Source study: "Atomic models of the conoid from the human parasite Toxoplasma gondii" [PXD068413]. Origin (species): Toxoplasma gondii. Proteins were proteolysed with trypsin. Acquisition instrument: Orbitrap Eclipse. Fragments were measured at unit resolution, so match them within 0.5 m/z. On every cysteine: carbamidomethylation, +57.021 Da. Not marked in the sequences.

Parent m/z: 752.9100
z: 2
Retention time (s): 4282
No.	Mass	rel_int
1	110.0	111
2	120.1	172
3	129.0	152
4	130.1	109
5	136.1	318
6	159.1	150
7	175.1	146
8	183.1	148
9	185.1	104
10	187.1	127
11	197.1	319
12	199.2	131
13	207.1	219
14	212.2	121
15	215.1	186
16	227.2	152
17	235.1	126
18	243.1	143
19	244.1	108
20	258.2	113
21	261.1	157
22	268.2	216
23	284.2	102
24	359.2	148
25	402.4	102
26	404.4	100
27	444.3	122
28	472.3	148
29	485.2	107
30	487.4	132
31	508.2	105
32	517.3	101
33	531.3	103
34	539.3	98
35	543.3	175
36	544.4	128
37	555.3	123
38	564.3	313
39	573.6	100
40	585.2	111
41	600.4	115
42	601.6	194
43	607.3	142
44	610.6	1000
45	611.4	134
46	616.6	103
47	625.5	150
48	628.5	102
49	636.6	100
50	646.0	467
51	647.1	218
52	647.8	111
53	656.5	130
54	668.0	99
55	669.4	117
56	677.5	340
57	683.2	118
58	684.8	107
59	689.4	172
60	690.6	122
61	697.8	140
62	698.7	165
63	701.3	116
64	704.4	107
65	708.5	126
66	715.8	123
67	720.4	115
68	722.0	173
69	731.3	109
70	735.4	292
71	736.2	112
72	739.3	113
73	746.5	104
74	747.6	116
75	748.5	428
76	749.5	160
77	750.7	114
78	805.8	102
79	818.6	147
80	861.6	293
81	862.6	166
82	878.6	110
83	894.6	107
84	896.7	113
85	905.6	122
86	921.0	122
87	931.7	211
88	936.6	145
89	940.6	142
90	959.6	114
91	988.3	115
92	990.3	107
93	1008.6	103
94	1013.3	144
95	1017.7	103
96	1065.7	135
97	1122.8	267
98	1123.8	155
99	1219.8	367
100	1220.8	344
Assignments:
175.1: y1
564.3: y5
677.5: y6
748.5: y7
861.6: y8
1008.6: y9
1065.7: y10
1122.8: y11
1219.8: y12
610.6: y12(2+)
646.0: y13(2+)
215.1: b2
197.1: b2-18
268.2: b3-18
187.1: a2
258.2: a3
120.1: Imm-F
749.5: y7 13C
862.6: y8 13C
1123.8: y11 13C
1220.8: y12 13C
First choice: LTAPGGFLAITNSSR
Certainty: confident, 99%
Alternatives: -
Formula: C66H109N19O21 | Theoretical neutral mass: 1503.8045 Da | Mass error: +0.6 ppm | Share of listed intensity explained: 36% | Backbone bonds with an ion: 10 of 14 | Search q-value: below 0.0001 | Order not shown by the fragments: L1-T2, T11-S14